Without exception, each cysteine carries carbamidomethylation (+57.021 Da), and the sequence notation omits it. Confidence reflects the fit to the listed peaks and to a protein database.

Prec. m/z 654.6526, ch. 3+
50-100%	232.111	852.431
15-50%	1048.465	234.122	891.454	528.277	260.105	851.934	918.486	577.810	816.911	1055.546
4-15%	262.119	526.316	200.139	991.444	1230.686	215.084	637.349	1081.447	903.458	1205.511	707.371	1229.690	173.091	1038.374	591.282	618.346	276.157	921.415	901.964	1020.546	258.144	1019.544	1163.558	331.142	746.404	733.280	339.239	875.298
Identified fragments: 707.371 y7; 891.454 y9; 1019.544 y10; 1229.690 y12; 851.934 y16^2+; 260.105 b2; 331.142 b3; 733.280 b6; 232.111 a2; 339.239 int(PIK); 1020.546 y10 M+1; 1230.686 y12 M+1
Candidates, best first:
1) CVACQNPIKPSPSAASFK | probable
Modified residues: only the fixed ones | Calculated monoisotopic mass: 1960.9499 Da | Cleavages seen: 6 of 17 | Measured neutral mass: 1960.936 Da | Order taken from the database: C1-V2, C4-N6, P7-I8, P10-S11, P12-K18

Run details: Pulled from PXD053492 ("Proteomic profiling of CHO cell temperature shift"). The sample comes from Cricetulus griseus. Recorded for this sample: strain: CHO-K1 (monoclonal antibody producing); material: cells; medium: SFM-II; treatment: temperature shift to 31 °C. The proteins had been digested by trypsin. The fragmentation method was HCD, and the measurements were made on Orbitrap Eclipse.